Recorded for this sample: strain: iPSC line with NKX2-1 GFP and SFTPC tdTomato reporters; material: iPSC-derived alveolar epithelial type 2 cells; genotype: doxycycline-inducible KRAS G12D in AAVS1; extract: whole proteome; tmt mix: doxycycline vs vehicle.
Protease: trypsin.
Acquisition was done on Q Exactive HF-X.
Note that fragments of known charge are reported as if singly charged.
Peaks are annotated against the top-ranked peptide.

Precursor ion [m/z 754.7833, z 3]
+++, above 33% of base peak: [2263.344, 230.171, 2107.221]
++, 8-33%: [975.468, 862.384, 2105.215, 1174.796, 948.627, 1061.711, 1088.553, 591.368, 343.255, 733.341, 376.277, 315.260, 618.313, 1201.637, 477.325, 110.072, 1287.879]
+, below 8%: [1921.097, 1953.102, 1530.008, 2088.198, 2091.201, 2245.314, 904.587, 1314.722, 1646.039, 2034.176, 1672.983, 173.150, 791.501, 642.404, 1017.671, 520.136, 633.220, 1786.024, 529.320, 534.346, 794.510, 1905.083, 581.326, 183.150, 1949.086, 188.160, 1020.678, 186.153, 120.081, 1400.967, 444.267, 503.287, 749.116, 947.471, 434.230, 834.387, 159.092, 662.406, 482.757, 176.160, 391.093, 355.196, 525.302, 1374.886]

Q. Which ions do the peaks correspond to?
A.
376.277,y1 +K[+229.1629]
477.325,y2 +T
591.368,y3 +N
948.627,y4 +K[+229.1629]
1061.711,y5 +I
1174.796,y6 +L
1287.879,y7 +I
1400.967,y8 +L
1530.008,y9 +E
343.255,b1 +[+229.1629]-I
503.287,b2 +C[+57.0215]
618.313,b3 +D
733.341,b4 +D
862.384,b5 +E
975.468,b6 +L
1088.553,b7 +I
1201.637,b8 +L
1314.722,b9 +I
1786.024,b11 +K[+229.1629]N
315.260,a1
834.387,a5
947.471,a6
749.116,prec-NH3^3
391.093,int C[+57.0215]DD
520.136,int C[+57.0215]DDE
230.171,tag ion

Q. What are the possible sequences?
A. {"[+229.1629]-IC[+57.0215]DDELILIK[+229.1629]NTK[+229.1629]": "high"}

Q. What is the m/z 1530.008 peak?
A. Assignment for m/z 1530.008: y9, i.e. the last 9 residues (ELILIKNTK), charge 1+.

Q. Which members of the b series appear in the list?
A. b1, b2, b3, b4, b5, b6, b7, b8, b9 and b11.

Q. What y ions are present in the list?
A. y1, y2, y3, y4, y5, y6, y7, y8 and y9.